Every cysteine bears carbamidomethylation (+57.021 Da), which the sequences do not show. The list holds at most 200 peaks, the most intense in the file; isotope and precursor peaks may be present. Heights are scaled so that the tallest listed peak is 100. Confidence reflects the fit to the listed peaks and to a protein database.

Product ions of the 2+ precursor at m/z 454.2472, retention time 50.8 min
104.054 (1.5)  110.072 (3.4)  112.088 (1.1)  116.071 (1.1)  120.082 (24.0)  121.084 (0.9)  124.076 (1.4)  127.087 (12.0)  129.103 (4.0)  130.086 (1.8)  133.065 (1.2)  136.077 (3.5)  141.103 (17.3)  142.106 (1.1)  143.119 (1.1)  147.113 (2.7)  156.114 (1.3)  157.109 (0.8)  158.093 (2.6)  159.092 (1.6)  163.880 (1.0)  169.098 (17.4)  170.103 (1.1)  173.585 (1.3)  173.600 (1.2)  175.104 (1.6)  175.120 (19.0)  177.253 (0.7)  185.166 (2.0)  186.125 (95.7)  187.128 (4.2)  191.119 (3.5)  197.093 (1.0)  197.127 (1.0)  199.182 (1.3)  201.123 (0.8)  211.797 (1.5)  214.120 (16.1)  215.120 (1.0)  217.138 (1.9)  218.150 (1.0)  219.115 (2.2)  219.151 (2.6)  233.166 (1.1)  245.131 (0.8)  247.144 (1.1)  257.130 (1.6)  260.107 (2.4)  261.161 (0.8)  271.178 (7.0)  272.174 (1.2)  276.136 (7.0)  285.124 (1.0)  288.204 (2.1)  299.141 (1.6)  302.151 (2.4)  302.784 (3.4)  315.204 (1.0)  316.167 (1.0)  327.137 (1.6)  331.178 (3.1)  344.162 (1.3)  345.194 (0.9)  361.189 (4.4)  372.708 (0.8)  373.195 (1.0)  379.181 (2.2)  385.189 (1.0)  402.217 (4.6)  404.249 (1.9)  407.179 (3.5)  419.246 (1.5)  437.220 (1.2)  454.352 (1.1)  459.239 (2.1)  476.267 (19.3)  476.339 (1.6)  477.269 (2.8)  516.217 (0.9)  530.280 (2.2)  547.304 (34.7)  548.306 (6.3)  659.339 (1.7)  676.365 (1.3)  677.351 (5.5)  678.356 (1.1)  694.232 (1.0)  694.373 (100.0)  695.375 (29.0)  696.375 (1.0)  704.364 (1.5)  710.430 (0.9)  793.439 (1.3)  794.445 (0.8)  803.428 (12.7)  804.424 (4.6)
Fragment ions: 175.120 y1, 288.204 y2, 419.246 y3, 476.267 y4, 547.304 y5, 694.373 y6, 793.439 y7, 214.120 b2, 361.189 b3, 157.109 y1-H2O, 158.093 y1-NH3, 271.178 y2-NH3, 402.217 y3-NH3, 459.239 y4-NH3, 530.280 y5-NH3, 677.351 y6-NH3, 197.093 b2-NH3, 344.162 b3-NH3, 186.125 a2, 191.119 int. FA-CO, 217.138 int. MI-CO, 219.115 int. FA, 219.151 int. VF-CO, 245.131 int. MI, 247.144 int. VF, 260.107 int. AGM, 276.136 int. FAG, 373.195 int. AGMI, 407.179 int. FAGM, 104.054 Imm-M, 112.088 Imm-R-NH3, 120.082 Imm-F, 121.084 Imm-F iso1, 187.128 a2 iso1, 477.269 y4 iso1, 548.306 y5 iso1, 678.356 y6-NH3 iso1, 695.375 y6 iso1, 696.375 y6 iso2, 794.445 y7 iso1
Sequence: NVFAGMIR
Reliability: 0.99
Mods: none
Chemical formula: C40H66N12O10S
Mass error: +5.8 ppm
Explained intensity: 75%
Measured neutral mass: 906.480 Da

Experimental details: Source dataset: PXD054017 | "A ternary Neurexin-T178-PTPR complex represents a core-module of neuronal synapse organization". Organisms in this study: Mus musculus and Rattus norvegicus. Proteins were subjected to digestion with trypsin. The data were collected using HCD fragmentation.